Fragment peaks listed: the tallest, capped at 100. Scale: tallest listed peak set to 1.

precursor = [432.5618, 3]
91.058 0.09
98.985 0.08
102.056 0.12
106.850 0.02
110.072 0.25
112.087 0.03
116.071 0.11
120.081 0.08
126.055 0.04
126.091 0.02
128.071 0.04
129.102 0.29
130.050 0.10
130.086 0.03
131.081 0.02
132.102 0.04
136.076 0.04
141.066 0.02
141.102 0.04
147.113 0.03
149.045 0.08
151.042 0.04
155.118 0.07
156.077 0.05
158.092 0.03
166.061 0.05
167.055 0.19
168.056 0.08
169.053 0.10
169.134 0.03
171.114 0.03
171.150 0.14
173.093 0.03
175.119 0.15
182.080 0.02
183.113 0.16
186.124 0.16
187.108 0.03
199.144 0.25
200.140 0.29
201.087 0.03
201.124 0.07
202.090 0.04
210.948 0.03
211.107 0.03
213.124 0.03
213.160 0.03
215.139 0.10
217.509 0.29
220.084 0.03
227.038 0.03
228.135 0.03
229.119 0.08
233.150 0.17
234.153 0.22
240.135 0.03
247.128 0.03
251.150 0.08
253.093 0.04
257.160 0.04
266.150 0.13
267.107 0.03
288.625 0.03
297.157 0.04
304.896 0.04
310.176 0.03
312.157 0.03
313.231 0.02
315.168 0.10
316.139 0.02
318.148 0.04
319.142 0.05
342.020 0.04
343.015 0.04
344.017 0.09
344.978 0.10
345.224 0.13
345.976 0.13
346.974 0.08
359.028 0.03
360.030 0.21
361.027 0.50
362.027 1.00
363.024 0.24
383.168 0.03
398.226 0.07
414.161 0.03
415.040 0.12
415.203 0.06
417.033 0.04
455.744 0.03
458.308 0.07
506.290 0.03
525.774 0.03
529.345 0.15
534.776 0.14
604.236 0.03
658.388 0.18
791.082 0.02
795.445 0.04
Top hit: NLGTDHEAIAVR (prob. 99%)
Precursor mass error: +0.5 ppm
Organism: Hermetia illucens
Measured neutral mass: 1294.664 Da
Peaks accounted for: 200.140 a2; 110.072 Imm-H; 658.388 y6; 175.119 y1; 529.345 y5; 534.776 y10++; 345.224 y3; 102.056 Imm-E; 458.308 y4; 398.226 y7++; 795.445 y7; 257.160 a3; 228.135 b2; 211.107 b2-NH3; 158.092 y1-NH3; 525.774 y10-H2O++; 455.744 y8++; 112.087 Imm-R-NH3

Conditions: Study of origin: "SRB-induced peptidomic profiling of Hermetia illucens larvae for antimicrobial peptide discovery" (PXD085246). Source species: Hermetia illucens. Recorded for this sample: material: whole larvae; time: fifth-instar larvae, 24 h after challenge; treatment: untreated control; extract: 8 M urea lysate, ultrafiltration filtrate (peptides). No protease was added before measurement. Fragmentation was carried out by HCD, with Q Exactive HF-X as the instrument.